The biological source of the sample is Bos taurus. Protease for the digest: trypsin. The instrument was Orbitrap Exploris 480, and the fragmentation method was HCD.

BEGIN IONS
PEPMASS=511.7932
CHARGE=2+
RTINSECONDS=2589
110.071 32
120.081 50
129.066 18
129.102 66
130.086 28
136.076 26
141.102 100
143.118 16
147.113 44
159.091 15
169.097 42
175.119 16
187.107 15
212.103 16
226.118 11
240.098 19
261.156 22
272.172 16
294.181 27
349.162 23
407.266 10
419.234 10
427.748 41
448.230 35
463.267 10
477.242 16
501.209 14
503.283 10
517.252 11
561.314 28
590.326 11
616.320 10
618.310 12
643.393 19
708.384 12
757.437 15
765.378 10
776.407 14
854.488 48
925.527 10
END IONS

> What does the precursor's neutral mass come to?
Multiplying (m/z − 1.00728) by 2 gives a neutral mass of 1021.572 Da.

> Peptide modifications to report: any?
No.

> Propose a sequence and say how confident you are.
PAPNHVIFK, probability 99%

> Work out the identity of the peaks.
110.071,immonium H
120.081,immonium F
129.102,y1-H2O
130.086,y1-NH3
141.102,a2
147.113,y1
169.097,b2
212.103,PN internal
294.181,y2
349.162,PNH internal
407.266,y3
419.234,y7-NH3++
427.748,y7++
448.230,PNHV internal
463.267,y8++
503.283,p-NH3++
517.252,b5
561.314,PNHVI internal
616.320,b6
643.393,y5
708.384,PNHVIF internal
757.437,y6
854.488,y7
925.527,y8

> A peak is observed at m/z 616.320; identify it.
m/z 616.320 = b6; the first 6 residues (PAPNHV), charge 1+.

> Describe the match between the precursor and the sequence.
We calculate m/z 511.7927, so the error is +0.9 ppm.

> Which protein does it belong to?
S-arrestin (SAG, P08168), residues 6 to 14.